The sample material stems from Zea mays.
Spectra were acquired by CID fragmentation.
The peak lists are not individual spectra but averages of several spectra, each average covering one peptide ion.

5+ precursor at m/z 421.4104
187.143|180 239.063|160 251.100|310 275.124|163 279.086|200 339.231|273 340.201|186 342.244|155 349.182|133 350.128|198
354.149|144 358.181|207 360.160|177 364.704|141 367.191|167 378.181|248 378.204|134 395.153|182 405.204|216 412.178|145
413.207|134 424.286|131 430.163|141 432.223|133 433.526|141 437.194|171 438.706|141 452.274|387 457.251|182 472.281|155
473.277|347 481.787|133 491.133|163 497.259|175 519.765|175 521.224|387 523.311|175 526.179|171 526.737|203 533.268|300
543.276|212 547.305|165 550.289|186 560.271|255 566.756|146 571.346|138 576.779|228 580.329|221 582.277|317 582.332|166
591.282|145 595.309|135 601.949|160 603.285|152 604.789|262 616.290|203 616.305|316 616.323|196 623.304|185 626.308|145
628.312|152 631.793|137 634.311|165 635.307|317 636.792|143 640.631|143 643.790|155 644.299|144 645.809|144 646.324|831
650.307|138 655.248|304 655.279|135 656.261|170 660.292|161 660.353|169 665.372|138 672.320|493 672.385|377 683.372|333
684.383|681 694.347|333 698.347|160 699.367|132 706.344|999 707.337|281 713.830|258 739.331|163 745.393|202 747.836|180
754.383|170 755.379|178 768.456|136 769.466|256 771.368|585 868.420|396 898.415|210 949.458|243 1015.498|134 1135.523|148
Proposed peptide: LADYTIHHHFPHLENMK - 0.90
Modifications: none
Elemental formula: C96H139N27O25S
Theoretical neutral mass: 2102.0156 Da
Matched intensity: 13%
Bond coverage: 8 of 16
Residues whose order the peaks leave open: L1-D3, Y4-I6, E14-K17
Explained peaks:
- y6, 771.368
- y7, 868.420
- y4, 521.224
- y5-H2O, 616.305
- y11++, 713.830
- y9++, 576.779
- y5, 634.311
- y14+++, 601.949
- y9-NH3, 1135.523
- y10-NH3++, 636.792
- y8, 1015.498